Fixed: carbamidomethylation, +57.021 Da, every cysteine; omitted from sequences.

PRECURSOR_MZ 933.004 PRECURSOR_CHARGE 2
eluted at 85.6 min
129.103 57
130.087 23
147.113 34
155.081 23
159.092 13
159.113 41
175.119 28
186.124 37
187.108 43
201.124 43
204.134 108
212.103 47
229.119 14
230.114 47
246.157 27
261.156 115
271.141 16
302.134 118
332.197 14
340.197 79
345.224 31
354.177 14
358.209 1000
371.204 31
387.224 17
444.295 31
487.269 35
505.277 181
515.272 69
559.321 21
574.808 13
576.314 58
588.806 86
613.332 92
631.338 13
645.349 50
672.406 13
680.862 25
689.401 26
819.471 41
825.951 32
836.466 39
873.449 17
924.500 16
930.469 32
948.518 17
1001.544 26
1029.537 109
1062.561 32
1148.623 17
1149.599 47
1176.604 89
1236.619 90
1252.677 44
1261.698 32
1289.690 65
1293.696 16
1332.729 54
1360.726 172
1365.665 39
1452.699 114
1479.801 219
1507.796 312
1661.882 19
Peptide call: VDRIEPYGVFLAFPGGK
P(correct): 0.99
Modified residues: none
Backbone bonds with an ion: 13 of 16
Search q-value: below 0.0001
Protein match: Ribosomal protein S1 family protein (MXAN_3559, Q1D6H1)
Taxon: Myxococcus xanthus
Matched peaks: 129.103 [y1-H2O] | 130.087 [y1-NH3] | 147.113 [y1] | 155.081 [int(PG)] | 186.124 [y2-H2O] | 187.108 [a2] | 204.134 [y2] | 212.103 [int(PGG)] | 261.156 [y3] | 332.197 [int(FLA)] | 340.197 [y4-H2O] | 354.177 [b3-NH3] | 358.209 [y4] | 371.204 [b3] | 505.277 [y5] | 515.272 [b9++] | 576.314 [y6] | 588.806 [b10++] | 613.332 [b5] | 645.349 [b11++] | 680.862 [b12++] | 689.401 [y7] | 825.951 [y15++] | 836.466 [y8] | 873.449 [b7] | 930.469 [b8] | 1001.544 [a9] | 1029.537 [b9] | 1176.604 [b10] | 1252.677 [y12] | 1261.698 [a11] | 1289.690 [b11] | 1332.729 [a12] | 1360.726 [b12] | 1479.801 [a13] | 1507.796 [b13] | 1661.882 [b15]
Probable second peptide in the scan: SVDISESSNEFLDVVAR [z=2] - 175.119 [y1] | 246.157 [y2] | 302.134 [b3] | 345.224 [y3] | 444.295 [y4] | 559.321 [y5] | 672.406 [y6] | 819.471 [y7] | 948.518 [y8] | 1062.561 [y9] | 1236.619 [y11] | 1365.665 [y12] | 1452.699 [y13]

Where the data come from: Sample from Myxococcus xanthus DK 1622. Sample details: strain: DK1622 derivative. The proteins had been digested by trypsin. Instrument | Q Exactive.